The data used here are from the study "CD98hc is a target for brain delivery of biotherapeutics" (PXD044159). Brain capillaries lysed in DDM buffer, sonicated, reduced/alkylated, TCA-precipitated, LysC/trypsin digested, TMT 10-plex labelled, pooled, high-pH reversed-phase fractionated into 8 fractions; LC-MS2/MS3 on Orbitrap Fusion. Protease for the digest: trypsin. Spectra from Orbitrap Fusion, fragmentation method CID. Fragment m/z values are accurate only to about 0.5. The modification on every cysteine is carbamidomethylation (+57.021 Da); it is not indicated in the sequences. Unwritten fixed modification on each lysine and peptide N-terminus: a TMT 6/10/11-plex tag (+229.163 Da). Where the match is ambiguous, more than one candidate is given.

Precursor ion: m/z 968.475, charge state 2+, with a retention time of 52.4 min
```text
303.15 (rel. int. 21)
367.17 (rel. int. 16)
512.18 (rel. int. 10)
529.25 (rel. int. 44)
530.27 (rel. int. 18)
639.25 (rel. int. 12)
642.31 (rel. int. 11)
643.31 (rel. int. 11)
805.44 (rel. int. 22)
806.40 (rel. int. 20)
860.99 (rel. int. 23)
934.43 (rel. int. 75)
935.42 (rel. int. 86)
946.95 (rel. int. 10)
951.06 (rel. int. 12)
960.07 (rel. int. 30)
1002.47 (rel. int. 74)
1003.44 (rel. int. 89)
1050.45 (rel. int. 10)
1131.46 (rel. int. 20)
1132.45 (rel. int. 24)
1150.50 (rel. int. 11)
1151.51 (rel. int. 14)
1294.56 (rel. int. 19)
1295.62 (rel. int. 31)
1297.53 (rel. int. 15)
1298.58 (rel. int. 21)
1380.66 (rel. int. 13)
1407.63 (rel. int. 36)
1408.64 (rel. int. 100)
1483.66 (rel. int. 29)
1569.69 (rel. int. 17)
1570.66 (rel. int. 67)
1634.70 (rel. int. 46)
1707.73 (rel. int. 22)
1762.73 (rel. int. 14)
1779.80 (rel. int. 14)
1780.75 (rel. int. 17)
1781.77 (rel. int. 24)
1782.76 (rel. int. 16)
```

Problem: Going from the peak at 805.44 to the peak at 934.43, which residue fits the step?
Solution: gap=128.99; residue=glutamate (E); residue mass=129.04

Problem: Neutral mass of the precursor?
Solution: 1934.935 Da; that is (m/z − 1.00728) times 2.

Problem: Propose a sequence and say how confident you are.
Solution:
1. HSGQFTDEYLPEQR, probability 0.99

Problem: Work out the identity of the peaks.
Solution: y2 = 303.15, y4 = 529.25, y5 = 642.31, y6 = 805.44, y7 = 934.43, y9 = 1150.50, y10 = 1297.53, y13 = 1569.69, b1 = 367.17, b4 = 639.25, b7 = 1002.47, b8 = 1131.46, b9 = 1294.56, b10 = 1407.63, y4-NH3 = 512.18, y9-H2O = 1132.45, y11-NH3 = 1408.64, y4 M+1 = 530.27

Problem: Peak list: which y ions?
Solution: y2, y4, y5, y6, y7, y9, y10 and y13.